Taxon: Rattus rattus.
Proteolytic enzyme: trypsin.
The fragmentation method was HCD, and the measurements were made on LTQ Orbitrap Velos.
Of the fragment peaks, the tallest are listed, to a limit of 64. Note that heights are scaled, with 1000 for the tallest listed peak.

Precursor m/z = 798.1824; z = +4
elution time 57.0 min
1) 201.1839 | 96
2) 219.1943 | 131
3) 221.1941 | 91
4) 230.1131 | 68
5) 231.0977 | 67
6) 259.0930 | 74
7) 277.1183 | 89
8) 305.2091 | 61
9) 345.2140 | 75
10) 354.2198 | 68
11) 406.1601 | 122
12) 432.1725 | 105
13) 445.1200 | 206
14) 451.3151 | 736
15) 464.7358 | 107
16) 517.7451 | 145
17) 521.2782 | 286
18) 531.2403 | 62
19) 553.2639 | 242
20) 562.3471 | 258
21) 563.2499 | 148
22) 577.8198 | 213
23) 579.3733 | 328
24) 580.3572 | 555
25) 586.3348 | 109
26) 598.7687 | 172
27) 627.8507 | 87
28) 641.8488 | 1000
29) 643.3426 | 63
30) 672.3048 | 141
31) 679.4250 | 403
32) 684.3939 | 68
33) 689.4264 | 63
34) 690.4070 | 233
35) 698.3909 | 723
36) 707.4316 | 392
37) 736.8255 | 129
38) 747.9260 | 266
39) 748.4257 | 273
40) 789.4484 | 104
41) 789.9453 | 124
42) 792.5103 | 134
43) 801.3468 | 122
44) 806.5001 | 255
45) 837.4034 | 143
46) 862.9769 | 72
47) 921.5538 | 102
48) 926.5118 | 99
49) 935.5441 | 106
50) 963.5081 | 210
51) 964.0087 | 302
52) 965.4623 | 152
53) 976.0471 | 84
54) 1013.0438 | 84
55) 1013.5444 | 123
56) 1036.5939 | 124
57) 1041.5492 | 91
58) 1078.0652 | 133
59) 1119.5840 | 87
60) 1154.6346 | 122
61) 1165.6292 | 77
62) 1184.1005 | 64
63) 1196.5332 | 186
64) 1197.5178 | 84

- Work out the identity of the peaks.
  451.32: y1 +K[+304.2054], 579.37: y2 +Q, 707.43: y3 +Q, 354.22: y3²⁺, 806.50: y4 +V, 935.54: y5 +E, 1036.59: y6 +T, 1165.63: y7 +E, 684.39: b3 +[+304.2054]-LHE, 464.74: b5²⁺ +DE, 1041.55: b6 +L, 521.28: b6²⁺, 1154.63: b7 +L, 577.82: b7²⁺, 641.85: b8²⁺ +Q, 698.39: b9²⁺ +L, 747.93: b10²⁺ +V, 963.51: b14²⁺, 1013.04: b15²⁺ +V, 562.35: y2-NH3, 689.43: y3-H2O, 690.41: y3-NH3, 1184.10: b18-NH3²⁺, 1013.54: a6, 230.11: int. TQ, 231.10: int. ET, 432.17: int. TQSD, 305.21: whole tag, 748.43: b10²⁺ iso1, 964.01: b14²⁺ iso1

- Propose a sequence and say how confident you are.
  [+304.2054]-LHEDELLQLVTQSDVETEVQQK[+304.2054]
Confidence: secure, 99%
Close rivals: none close

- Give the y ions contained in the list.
  y1, y2, y3, y4, y5, y6 and y7.